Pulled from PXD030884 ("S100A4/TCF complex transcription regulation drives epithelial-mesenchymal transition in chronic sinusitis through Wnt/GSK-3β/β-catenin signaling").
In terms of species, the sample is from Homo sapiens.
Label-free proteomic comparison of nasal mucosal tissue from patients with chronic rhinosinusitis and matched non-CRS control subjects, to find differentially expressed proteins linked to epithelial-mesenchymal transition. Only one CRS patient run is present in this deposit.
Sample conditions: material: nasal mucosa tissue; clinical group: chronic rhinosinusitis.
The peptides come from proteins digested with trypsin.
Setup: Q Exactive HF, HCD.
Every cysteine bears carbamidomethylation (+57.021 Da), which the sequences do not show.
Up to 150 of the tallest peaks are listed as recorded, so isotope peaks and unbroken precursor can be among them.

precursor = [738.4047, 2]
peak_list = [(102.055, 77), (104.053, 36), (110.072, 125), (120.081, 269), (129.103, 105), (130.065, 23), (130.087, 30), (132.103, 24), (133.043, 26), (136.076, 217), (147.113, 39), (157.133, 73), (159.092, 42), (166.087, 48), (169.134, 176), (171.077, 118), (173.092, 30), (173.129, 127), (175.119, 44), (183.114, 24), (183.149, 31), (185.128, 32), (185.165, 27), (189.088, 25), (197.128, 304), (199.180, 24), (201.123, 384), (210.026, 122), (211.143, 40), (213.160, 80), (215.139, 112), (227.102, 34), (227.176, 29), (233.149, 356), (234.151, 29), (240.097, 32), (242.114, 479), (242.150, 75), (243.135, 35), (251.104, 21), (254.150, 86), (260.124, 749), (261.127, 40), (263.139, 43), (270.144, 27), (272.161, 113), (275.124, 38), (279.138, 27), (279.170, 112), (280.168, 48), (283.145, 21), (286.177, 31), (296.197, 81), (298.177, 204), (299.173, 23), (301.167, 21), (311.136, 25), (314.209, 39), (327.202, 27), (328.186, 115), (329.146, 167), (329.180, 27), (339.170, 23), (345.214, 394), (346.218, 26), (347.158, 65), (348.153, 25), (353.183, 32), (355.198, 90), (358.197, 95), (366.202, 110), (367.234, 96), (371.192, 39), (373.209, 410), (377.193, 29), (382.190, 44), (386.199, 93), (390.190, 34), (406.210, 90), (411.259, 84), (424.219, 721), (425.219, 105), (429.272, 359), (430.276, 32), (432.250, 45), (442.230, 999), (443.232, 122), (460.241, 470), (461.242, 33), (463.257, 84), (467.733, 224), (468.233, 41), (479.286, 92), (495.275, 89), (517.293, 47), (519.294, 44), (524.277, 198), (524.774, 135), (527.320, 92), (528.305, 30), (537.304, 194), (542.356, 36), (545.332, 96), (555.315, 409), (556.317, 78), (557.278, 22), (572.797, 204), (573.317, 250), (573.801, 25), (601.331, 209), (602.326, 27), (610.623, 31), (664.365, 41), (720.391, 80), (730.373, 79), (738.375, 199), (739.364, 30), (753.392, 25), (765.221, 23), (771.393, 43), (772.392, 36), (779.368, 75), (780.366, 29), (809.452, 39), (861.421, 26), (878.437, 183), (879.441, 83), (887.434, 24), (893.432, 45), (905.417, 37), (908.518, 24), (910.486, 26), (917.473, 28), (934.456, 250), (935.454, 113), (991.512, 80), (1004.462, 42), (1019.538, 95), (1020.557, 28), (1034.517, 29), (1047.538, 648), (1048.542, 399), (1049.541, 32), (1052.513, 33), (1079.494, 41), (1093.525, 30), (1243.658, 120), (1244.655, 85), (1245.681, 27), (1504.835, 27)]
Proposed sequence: HHGPQTLYLPVTL (0.99)
Modified residues: none; Formula: C69H106N18O18; Monoisotopic mass: 1474.7932 Da; Intensity explained: 26%; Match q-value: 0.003; Source protein: Neutral alpha-glucosidase AB (GANAB, Q14697); Protein positions: 785-797
Annotation: 132.10 [y1 +L], 233.15 [y2 +T], 429.27 [y4 +PV], 542.36 [y5 +L], 275.12 [b2 +HH], 771.39 [b7], 386.20 [b7(2+)], 934.46 [b8 +Y], 467.73 [b8(2+)], 1047.54 [b9 +L], 524.28 [b9(2+)], 572.80 [b10(2+) +P], 1243.66 [b11 +V], 215.14 [y2-18], 314.21 [y3-18], 411.26 [y4-18], 377.19 [b7-18(2+)], 1019.54 [a9], 280.17 [PVT-18 internal], 298.18 [PVT internal], 110.07 [Imm-H], 136.08 [Imm-Y], 234.15 [y2 isotope], 430.28 [y4 isotope], 468.23 [b8(2+) isotope], 772.39 [b7 isotope], 935.45 [b8 isotope], 1048.54 [b9 isotope], 1049.54 [b9 2nd isotope], 1244.66 [b11 isotope]